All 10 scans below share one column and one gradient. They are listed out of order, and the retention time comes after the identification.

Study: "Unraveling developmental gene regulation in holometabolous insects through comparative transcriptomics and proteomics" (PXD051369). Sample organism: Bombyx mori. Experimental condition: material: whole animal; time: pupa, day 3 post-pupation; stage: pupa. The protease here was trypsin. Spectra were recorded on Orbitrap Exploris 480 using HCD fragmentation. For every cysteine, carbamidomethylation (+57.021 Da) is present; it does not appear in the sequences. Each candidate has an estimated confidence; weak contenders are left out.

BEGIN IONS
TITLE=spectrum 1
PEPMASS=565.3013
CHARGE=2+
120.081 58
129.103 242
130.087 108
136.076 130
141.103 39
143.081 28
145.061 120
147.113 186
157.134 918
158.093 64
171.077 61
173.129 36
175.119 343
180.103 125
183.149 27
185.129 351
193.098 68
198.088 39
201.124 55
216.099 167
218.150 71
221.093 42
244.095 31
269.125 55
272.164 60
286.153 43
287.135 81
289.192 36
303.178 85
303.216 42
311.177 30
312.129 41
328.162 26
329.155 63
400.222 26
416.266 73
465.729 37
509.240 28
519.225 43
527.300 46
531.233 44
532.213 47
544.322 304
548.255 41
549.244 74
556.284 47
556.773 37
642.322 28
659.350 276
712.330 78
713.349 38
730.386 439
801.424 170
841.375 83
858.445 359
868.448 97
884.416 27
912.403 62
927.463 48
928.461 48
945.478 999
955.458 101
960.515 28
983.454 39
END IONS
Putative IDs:
- ALSGAADQLQR (99%)
Annotated peaks: 945.478 (y9), 157.134 (a2), 730.386 (y6), 858.445 (y8), 185.129 (b2), 175.119 (y1), 544.322 (y4), 659.350 (y5), 801.424 (y7), 216.099 (internal SGA), 145.061 (internal SG), 303.178 (y2), 287.135 (internal SGAA), 416.266 (y3), 158.093 (y1-17), 272.164 (b3), 201.124 (internal LS), 928.461 (y9-18 13C), 927.463 (y9-18), 527.300 (y4-17), 286.153 (y2-17), 198.088 (internal SGA-18), 173.129 (internal LS-28), 244.095 (internal DQ), 642.322 (y5-17), 143.081 (internal AA), 400.222 (b5)
Retention time: 42.8 min

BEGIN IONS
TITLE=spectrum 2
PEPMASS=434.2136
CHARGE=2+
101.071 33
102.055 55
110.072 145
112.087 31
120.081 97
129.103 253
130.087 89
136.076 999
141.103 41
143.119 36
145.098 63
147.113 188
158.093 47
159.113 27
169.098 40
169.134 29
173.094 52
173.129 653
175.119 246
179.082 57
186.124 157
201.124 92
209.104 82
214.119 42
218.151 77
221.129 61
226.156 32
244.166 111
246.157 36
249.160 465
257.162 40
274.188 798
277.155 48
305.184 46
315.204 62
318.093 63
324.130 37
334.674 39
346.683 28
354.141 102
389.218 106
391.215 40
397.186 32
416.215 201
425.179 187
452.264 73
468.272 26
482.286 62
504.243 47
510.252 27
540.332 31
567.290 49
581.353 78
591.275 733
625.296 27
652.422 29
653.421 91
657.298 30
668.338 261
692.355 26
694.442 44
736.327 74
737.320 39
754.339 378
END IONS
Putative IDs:
- LYSDDVR (99%)
Annotated peaks: 136.076 (Imm-Y), 274.188 (y2), 591.275 (y5), 249.160 (a2), 754.339 (y6), 175.119 (y1), 389.218 (y3), 736.327 (y6-18), 318.093 (internal SDD), 277.155 (b2), 504.243 (y4), 158.093 (y1-17), 257.162 (y2-17), 112.087 (Imm-R-17)
Retention time: 34.3 min

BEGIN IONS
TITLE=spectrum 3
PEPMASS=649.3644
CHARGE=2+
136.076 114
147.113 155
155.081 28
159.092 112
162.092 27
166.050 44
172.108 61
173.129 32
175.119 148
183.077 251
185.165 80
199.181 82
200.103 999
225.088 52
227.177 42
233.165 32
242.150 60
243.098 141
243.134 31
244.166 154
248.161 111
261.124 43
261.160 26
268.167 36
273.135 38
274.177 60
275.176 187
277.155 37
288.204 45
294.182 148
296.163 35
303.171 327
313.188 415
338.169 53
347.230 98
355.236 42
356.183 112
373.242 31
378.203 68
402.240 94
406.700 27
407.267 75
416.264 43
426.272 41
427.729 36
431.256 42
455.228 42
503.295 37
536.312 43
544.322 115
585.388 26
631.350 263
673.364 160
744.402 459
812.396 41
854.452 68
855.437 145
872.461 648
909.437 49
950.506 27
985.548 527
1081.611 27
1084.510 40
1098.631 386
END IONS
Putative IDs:
- AQLLQAEQQLR (99%)
Annotated peaks: 200.103 (b2), 872.461 (y7), 985.548 (y8), 744.402 (y6), 313.188 (b3), 1098.631 (y9), 183.077 (b2-17), 673.364 (y5), 175.119 (y1), 855.437 (y7-17), 544.322 (y4), 199.181 (internal LL-28), 854.452 (y7-18), 172.108 (a2), 242.150 (internal QL), 288.204 (y2), 416.264 (y3), 355.236 (internal QLL), 227.177 (internal LL), 426.272 (b4), 427.729 (y7-18^2), 296.163 (b3-17), 1081.611 (y9-17)
Retention time: 61.1 min

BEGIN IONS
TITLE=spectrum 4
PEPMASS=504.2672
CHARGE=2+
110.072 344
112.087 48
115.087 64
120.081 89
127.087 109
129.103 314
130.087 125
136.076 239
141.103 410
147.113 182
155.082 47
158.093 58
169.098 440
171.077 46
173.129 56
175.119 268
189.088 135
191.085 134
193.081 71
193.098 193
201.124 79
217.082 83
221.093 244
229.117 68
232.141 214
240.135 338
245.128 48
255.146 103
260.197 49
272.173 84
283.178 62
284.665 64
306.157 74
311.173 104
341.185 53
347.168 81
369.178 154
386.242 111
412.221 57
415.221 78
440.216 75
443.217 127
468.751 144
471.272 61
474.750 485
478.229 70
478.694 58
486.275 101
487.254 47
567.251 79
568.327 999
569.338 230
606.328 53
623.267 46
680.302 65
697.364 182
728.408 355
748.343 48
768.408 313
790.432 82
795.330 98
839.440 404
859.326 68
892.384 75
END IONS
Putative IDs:
- APAAEPGAAPR (99%)
Annotated peaks: 568.327 (y6), 169.098 (b2), 141.103 (a2), 839.440 (y9), 240.135 (b3), 768.408 (y8), 175.119 (y1), 697.364 (y7), 369.178 (internal PAAE), 468.751 (y10^2), 127.087 (internal PG-28), 311.173 (b4), 255.146 (y2-17), 272.173 (y2), 440.216 (b5), 284.665 (y6^2), 283.178 (a4), 471.272 (y5), 158.093 (y1-17), 412.221 (a5), 112.087 (Imm-R-17), 155.082 (internal PG)
Retention time: 29.0 min

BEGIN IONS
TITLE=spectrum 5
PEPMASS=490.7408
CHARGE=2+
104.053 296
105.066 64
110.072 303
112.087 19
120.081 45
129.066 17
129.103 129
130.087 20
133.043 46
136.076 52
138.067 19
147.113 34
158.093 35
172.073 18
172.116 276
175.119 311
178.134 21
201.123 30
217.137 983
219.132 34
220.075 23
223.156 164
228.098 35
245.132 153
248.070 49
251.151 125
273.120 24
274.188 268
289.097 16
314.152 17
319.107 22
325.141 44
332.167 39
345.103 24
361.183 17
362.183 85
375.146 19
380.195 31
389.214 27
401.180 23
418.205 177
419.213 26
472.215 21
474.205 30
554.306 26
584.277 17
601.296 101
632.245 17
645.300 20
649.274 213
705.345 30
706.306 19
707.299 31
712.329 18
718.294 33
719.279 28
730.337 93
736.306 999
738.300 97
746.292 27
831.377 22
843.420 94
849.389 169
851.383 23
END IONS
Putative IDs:
- HLEPDDVR (90%)
Annotated peaks: 175.119 (y1), 110.072 (Imm-H), 274.188 (y2), 223.156 (a2), 251.151 (b2), 601.296 (y5), 843.420 (y7), 730.337 (y6), 362.183 (b3-18), 158.093 (y1-17), 380.195 (b3), 707.299 (b6), 389.214 (y3), 112.087 (Imm-R-17), 712.329 (y6-18)
Retention time: 31.0 min

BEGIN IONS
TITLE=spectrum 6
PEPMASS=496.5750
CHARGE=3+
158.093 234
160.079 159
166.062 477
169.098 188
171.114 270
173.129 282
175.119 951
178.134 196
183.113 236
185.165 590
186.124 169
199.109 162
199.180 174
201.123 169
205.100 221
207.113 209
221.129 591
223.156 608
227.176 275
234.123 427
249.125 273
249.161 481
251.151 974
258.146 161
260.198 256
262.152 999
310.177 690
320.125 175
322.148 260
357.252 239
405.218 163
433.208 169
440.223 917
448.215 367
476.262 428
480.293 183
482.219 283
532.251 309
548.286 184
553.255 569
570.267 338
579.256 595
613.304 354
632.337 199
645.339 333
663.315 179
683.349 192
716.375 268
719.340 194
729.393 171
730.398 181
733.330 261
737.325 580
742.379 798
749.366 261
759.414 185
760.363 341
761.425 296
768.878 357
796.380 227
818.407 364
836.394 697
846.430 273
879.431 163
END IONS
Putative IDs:
- HIACAVSGLMADSR (99%)
Annotated peaks: 262.152 (y2), 251.151 (b2), 175.119 (y1), 836.394 (y8), 223.156 (a2), 579.256 (y5), 553.255 (b5), 448.215 (y4), 482.219 (b4), 749.366 (y7), 158.093 (y1-17), 796.380 (b8), 258.146 (internal AVS)
Another precursor seems to contribute: LHFDGLYK (2+, m/z 496.76): 310.177 (y2), 570.267 (b5), 683.349 (b6), 742.379 (y6), 879.431 (y7)
Retention time: 60.2 min

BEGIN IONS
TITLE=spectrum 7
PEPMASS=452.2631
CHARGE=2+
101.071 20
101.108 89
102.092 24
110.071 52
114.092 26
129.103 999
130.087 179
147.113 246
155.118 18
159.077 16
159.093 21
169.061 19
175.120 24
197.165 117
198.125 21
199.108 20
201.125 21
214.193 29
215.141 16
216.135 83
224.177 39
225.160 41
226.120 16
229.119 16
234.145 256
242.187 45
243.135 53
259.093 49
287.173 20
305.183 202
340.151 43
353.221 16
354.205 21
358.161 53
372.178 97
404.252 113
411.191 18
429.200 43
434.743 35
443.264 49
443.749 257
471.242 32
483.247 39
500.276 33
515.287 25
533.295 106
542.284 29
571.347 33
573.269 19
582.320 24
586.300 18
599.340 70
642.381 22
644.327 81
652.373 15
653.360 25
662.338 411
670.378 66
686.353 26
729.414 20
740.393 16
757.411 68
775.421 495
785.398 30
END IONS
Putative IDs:
- KLEEVASK (99%)
Annotated peaks: 129.103 (y1-18), 775.421 (y7), 662.338 (y6), 443.749 (precursor-17^2), 234.145 (y2), 147.113 (y1), 305.183 (y3), 130.087 (y1-17), 404.252 (y4), 533.295 (y5), 372.178 (internal LEE), 101.108 (a1), 216.135 (y2-18), 644.327 (y6-18), 599.340 (b5), 757.411 (b7), 670.378 (b6), 358.161 (internal EEV), 243.135 (internal LE), 259.093 (internal EE), 242.187 (b2), 429.200 (internal EEVA), 340.151 (internal EEV-18), 225.160 (b2-17), 224.177 (b2-18), 483.247 (b4-17), 500.276 (b4), 571.347 (a5), 214.193 (a2), 515.287 (y5-18), 582.320 (b5-17), 642.381 (a6), 201.125 (internal EV-28), 354.205 (b3-17), 287.173 (y3-18), 729.414 (a7), 353.221 (b3-18), 159.077 (internal AS), 215.141 (internal LE-28), 229.119 (internal EV), 652.373 (b6-18)
Retention time: 21.4 min

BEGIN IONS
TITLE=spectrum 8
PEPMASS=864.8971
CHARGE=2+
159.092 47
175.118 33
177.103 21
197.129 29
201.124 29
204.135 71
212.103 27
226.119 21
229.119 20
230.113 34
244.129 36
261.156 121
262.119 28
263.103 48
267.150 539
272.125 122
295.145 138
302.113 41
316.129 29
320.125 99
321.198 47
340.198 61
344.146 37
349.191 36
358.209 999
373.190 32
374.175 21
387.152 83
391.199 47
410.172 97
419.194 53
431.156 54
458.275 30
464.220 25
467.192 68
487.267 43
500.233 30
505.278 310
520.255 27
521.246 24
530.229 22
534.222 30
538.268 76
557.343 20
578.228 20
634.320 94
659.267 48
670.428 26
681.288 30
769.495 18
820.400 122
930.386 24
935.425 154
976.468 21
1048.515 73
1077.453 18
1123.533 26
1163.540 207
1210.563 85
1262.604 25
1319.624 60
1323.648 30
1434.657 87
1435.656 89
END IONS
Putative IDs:
- FFDGVDIDWEFPGGK (99%)
Annotated peaks: 358.209 (y4), 267.150 (a2), 505.278 (y5), 1163.540 (y10), 935.425 (y8), 295.145 (b2), 820.400 (y7), 272.125 (internal DGV), 261.156 (y3), 320.125 (internal FDG), 410.172 (b3), 634.320 (y6), 1435.656 (y13 13C), 1434.657 (y13), 387.152 (internal DGVD), 1048.515 (y9), 204.135 (y2), 467.192 (b4), 340.198 (y4-18), 1319.624 (y12), 431.156 (internal DWE), 419.194 (internal FDGV), 263.103 (internal FD), 159.092 (Imm-W), 302.113 (internal DW), 344.146 (internal DID), 244.129 (y3-17), 681.288 (b6), 201.124 (internal DI-28), 316.129 (internal WE), 212.103 (internal PGG), 1262.604 (y11), 530.229 (internal DIDW), 229.119 (internal DI), 578.228 (internal DWEF)
Retention time: 112.0 min

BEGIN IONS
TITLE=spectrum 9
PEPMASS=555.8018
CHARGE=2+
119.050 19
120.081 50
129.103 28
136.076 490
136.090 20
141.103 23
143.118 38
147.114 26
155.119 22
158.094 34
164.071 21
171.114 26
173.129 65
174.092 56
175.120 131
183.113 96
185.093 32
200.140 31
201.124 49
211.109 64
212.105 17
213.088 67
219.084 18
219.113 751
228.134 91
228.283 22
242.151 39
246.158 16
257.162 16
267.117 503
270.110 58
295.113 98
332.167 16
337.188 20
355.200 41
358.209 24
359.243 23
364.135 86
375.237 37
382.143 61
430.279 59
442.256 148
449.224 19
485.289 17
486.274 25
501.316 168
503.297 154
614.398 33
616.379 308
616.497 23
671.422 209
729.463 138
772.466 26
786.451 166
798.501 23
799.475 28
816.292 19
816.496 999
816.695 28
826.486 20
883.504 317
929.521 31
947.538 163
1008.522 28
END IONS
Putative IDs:
- YMSILQTVR (99%)
Annotated peaks: 816.496 (y7), 267.117 (a2), 136.076 (Imm-Y), 616.379 (y5), 947.538 (y8), 503.297 (y4), 729.463 (y6), 175.120 (y1), 295.113 (b2), 183.113 (internal SI-18), 364.135 (b3-18), 173.129 (internal SI-28), 382.143 (b3), 201.124 (internal SI), 242.151 (internal LQ), 375.237 (y3), 158.094 (y1-17), 929.521 (y8-18), 799.475 (y7-17), 486.274 (y4-17), 358.209 (y3-17), 485.289 (y4-18), 257.162 (y2-17), 332.167 (internal MSI)
Retention time: 79.9 min

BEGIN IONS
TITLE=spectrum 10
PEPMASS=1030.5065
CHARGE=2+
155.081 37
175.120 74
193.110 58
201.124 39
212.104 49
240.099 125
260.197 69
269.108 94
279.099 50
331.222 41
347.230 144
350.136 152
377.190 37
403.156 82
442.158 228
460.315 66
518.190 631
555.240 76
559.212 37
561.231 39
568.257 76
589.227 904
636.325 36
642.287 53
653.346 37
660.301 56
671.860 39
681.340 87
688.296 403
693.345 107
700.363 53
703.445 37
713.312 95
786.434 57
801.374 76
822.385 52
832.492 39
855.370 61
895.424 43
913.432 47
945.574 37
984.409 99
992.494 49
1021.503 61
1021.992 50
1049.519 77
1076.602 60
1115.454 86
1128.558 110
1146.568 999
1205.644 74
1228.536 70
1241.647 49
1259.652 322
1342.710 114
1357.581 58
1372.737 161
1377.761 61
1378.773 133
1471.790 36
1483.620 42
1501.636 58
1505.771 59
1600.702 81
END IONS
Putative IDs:
- (-17.03)-QQYDAVILPGGLEGSDSLSK (90%)
Annotated peaks: 1146.568 (y12), 589.227 (b5), 518.190 (b4), 688.296 (b6), 1259.652 (y13), 1372.737 (y14), 350.136 (internal YDA), 347.230 (y3), 240.099 (b2), 1128.558 (y12-18), 693.345 (y7), 1049.519 (y11), 801.374 (b7), 1021.503 (precursor-18^2), 660.301 (a6), 822.385 (y8), 279.099 (internal YD), 212.104 (a2), 992.494 (y10), 1241.647 (y13-18), 561.231 (a5), 201.124 (internal SL), 155.081 (internal PG), 636.325 (y6)
Retention time: 108.0 min